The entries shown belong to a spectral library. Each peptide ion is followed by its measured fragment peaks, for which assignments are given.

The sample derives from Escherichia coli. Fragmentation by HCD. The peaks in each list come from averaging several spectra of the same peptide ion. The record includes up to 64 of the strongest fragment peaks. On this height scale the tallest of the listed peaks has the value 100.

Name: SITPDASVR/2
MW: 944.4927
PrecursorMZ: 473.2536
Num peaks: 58
70.07 20 Imm-P
72.08 15 Imm-V
74.06 11 Imm-T
84.04 6
86.10 28 Imm-L/I
87.06 3
101.07 3
102.06 2
110.07 14
112.09 2 Imm-R-NH3
115.09 2
116.07 1
120.08 5
127.09 1
128.11 2
129.10 10
130.09 6
136.08 5
147.11 8
153.10 1
155.08 2
158.09 2 y1-NH3
159.08 1 internal-AS
171.11 5 internal-TP-CO
173.13 100 a2
175.12 16 y1
181.10 2 internal-TP-H2O
185.09 2 internal-PD-CO
185.16 8
187.11 4 internal-SV
187.14 10 internal-IT-CO
199.11 3 internal-TP
201.12 46 b2
213.09 5 internal-PD
215.14 3 internal-IT
240.13 1 internal-ASV-H2O
256.17 2
257.15 2
258.14 2 internal-ASV
274.19 1 y2
284.12 3 internal-PDA
302.17 8 b3
313.67 1 y6-H2O^2+
314.13 1 internal-TPD
322.67 31 y6^2+
353.15 2
361.22 4 y3
364.19 3 y7-H2O^2+
371.16 2 internal-PDAS
373.20 7 y7^2+
432.26 33 y4
452.21 1
530.26 2 y5-NH3
547.28 23 y5
627.31 2 y6-NH3
644.34 48 y6
701.36 6
745.38 19 y7
Posterior probability: 0.99

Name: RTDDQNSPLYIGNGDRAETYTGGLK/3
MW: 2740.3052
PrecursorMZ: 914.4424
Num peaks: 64
129.10 64 y1-H2O
130.09 55 y1-NH3
136.08 70 Imm-Y
147.11 92 y1
175.12 82
216.10 18 internal-TGG
233.17 13
242.15 11
260.20 25 y2
297.16 22
302.67 25
315.17 11
317.22 18 y3
357.19 22 internal-RAE
359.20 16
373.18 42 b3
374.24 31 y4
400.17 11 b7-H2O^2+
409.18 12 b7^2+
410.24 30
424.23 10
428.25 17
461.24 13 y9-H2O^2+
470.27 18
475.29 26 y5
488.21 90 b4
541.34 18
548.29 26 y10^2+
730.31 11 b6
739.40 11 y7
740.43 12
799.34 11 b7-H2O
813.26 13
817.34 24 b7
850.42 33 y8-H2O
896.54 29
897.53 100
898.52 17
906.46 20
908.44 15 precursor-H2O^3+
908.77 45 precursor-NH3^3+
999.50 12 a9
1001.97 11 b18^2+
1027.47 30 b9
1028.49 16 b9 isotope
1052.49 11 b19^2+
1111.57 18
1119.54 13
1124.50 12
1127.57 15 y21^2+
1134.03 11 b20^2+
1162.54 11 a10
1185.05 11 y22^2+
1190.55 21 b10
1213.06 12 b22^2+
1233.57 13 y23-H2O^2+
1241.57 50 b23^2+
1248.64 16
1284.11 32 y24-H2O^2+
1298.13 19 b24^2+
1298.61 27 b24^2+ isotope
1375.70 17
1438.69 20 y14
1647.75 11
Posterior probability: 0.99